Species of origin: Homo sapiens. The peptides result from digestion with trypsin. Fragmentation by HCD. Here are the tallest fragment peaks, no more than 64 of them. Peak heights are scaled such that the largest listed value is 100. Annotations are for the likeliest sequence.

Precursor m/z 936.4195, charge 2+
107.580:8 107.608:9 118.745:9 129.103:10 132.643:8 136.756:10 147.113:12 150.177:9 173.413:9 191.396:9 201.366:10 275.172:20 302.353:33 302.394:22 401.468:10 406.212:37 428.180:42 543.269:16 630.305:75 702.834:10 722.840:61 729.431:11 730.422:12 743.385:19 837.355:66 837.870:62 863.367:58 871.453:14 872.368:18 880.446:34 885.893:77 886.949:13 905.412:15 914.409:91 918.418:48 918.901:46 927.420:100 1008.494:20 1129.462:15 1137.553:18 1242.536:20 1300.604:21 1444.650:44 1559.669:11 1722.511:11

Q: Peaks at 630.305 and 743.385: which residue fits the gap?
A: Observed 113.080, residue mass 113.084, matched to leucine or isoleucine (L/I).

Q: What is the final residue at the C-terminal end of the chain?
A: K, that is, lysine.

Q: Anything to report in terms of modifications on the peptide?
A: No reportable modification.

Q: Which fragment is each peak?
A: 129.103: y1-H2O, 147.113: y1, 275.172: y2, 406.212: y3, 428.180: b4, 543.269: y4, 630.305: y5, 722.840: y12++, 743.385: y6, 837.355: y14++, 863.367: b15++, 880.446: y7, 885.893: y15++, 927.420: parent-H2O++, 1008.494: y8, 1129.462: b10, 1137.553: y9, 1242.536: b11, 1300.604: y10, 1444.650: y12, 1559.669: y13

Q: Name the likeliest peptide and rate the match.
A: TPNDGSYEQHISHMQK - almost certain

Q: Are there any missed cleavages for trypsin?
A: No missed cleavages.

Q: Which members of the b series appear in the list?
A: b4, b10, b11 and b15.